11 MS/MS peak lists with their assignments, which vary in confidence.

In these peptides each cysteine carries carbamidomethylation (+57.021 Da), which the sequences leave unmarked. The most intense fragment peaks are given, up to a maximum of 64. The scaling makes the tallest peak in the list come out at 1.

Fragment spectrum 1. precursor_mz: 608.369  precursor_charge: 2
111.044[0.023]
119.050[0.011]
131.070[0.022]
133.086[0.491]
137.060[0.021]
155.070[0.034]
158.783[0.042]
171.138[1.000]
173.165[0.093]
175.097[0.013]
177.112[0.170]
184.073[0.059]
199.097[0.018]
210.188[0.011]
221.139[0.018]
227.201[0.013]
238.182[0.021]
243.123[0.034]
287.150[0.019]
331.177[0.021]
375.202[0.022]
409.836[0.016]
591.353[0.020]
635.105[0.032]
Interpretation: unknown

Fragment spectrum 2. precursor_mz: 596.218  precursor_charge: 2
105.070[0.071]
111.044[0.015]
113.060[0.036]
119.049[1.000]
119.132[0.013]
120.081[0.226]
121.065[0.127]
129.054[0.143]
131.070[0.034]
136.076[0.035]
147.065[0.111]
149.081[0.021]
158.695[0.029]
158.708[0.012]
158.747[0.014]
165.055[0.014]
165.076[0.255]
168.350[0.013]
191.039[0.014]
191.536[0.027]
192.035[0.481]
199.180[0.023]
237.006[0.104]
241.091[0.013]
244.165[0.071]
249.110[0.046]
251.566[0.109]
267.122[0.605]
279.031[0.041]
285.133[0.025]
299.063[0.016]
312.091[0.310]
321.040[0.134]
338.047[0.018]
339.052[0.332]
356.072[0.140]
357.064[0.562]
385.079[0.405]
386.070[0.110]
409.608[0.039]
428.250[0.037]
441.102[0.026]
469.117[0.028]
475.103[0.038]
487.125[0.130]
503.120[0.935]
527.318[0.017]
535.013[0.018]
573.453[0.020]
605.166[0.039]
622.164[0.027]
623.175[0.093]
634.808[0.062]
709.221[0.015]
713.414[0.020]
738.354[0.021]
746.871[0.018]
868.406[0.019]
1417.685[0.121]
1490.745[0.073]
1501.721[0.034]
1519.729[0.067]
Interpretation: no confident match

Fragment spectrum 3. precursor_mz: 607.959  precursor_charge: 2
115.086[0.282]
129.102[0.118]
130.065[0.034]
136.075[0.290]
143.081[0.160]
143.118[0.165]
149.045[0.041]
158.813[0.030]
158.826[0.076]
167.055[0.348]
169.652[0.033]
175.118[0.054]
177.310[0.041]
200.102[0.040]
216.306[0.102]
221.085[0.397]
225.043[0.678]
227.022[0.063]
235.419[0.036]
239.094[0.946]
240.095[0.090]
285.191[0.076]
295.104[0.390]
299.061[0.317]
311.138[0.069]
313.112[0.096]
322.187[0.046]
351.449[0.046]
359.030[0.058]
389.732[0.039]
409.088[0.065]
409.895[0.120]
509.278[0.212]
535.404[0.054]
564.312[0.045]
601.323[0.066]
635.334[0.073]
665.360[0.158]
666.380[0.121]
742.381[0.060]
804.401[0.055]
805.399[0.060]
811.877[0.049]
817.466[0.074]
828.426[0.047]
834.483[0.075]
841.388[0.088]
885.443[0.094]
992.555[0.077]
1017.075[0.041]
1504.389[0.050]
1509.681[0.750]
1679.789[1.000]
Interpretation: not identified

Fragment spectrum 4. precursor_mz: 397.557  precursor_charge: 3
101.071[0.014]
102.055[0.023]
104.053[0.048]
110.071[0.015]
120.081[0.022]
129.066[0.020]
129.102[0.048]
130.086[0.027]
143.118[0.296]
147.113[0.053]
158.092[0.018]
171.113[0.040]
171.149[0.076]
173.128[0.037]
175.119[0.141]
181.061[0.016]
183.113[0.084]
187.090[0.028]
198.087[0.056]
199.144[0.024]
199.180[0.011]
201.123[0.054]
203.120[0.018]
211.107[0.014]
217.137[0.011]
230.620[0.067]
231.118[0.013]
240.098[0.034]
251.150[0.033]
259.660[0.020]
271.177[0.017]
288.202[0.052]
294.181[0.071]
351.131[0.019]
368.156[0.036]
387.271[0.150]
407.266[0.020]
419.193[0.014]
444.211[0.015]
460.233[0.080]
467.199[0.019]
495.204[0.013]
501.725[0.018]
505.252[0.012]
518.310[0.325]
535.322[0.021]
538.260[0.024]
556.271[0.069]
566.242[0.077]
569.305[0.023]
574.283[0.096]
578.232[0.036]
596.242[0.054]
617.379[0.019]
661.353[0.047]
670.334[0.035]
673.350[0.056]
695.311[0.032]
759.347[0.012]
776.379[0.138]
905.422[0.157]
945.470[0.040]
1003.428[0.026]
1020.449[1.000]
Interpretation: KQESTVMVLR (0.99)
Fragment matches: imm. Q at 101.07; imm. E at 102.06; imm. M at 104.05; b2-H2O^2 at 120.08; y1-NH3 at 158.09; y1 at 175.12; y4^2 at 259.66; y2-NH3 at 271.18; y2 at 288.20; y3 at 387.27; internal STVM at 419.19; y4 at 518.31; b5-H2O at 556.27; b5 at 574.28; y5 at 617.38; b6 at 673.35

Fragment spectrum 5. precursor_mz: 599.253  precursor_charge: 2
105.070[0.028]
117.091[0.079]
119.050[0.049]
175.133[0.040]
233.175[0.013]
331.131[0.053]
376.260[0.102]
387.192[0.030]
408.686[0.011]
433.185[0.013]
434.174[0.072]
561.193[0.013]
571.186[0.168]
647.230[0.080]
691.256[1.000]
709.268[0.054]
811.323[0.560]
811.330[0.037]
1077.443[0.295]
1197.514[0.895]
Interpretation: unknown

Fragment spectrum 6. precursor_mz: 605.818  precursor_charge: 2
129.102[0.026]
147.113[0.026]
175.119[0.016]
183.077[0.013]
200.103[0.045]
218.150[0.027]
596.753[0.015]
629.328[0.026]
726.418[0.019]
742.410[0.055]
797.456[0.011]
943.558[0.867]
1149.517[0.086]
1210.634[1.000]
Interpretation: not identified

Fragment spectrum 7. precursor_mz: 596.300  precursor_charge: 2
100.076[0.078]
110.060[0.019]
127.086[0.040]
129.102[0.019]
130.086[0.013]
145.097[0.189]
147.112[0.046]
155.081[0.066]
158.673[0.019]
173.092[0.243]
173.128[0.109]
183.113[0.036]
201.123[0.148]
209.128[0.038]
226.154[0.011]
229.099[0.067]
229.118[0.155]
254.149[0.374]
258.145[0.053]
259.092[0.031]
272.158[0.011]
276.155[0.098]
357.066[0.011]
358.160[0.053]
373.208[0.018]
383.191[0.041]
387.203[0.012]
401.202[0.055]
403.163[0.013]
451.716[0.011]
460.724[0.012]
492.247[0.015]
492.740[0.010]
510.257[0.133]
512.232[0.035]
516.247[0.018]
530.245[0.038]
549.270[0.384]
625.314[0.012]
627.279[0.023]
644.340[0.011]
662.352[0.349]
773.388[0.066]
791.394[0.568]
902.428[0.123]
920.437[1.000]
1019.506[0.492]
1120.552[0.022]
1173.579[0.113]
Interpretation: not identified

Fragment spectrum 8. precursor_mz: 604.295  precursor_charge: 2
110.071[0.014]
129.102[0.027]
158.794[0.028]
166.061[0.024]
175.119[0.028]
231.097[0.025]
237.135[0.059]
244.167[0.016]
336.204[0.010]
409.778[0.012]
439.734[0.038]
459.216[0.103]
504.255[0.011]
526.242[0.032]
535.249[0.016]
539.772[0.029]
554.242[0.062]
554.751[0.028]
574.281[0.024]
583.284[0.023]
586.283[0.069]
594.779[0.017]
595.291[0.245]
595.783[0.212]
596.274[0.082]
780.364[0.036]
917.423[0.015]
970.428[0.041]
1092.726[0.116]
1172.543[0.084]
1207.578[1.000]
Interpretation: unidentified

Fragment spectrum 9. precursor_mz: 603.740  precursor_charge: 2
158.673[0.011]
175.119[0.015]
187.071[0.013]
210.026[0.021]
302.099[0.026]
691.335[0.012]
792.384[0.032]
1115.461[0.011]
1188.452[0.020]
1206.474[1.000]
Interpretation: no peptide assigned

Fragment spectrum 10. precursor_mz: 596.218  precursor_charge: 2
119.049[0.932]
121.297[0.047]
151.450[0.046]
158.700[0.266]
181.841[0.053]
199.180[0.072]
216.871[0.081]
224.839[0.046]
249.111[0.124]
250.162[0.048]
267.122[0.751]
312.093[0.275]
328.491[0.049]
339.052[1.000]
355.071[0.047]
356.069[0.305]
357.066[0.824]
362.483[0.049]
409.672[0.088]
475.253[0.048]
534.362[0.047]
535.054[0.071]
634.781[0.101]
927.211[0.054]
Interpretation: none found

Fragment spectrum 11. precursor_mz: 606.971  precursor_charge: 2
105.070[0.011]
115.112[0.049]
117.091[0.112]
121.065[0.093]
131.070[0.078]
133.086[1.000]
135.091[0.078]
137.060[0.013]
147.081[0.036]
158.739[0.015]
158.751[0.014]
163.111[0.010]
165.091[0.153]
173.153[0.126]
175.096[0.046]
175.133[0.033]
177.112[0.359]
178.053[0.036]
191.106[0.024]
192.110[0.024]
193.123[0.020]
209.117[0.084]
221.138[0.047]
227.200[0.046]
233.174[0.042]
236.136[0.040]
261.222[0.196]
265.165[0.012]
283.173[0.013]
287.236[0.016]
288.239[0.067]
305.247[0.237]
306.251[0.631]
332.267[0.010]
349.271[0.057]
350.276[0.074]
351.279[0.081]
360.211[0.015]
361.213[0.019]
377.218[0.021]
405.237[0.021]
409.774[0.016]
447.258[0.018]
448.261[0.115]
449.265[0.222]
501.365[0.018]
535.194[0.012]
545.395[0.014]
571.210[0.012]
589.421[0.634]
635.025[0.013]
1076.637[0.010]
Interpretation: not identified

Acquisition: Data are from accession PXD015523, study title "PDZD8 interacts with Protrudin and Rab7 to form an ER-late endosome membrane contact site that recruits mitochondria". The sample analysed here came from Homo sapiens. The study identifies interaction partners of the ER protein PDZD8 and of Protrudin (ZFYVE27) to characterise an ER–late endosome membrane contact site. Endogenous proteins were immunoprecipitated from crosslinked HCT116 cells with anti-PDZD8 or anti-Protrudin antibodies, or without antibody as control, in three biological replicates each, and analysed by label-free mass spectrometry. The sample: strain: HCT116; material: cells; treatment: DSP crosslinking; extract: immunoprecipitation, on-bead tryptic digest. The enzyme used for digestion was trypsin. What were the spectra measured on? Q Exactive Plus. Peaks come from MaxQuant's processed lists, in which most multiply charged fragments are given as 1+.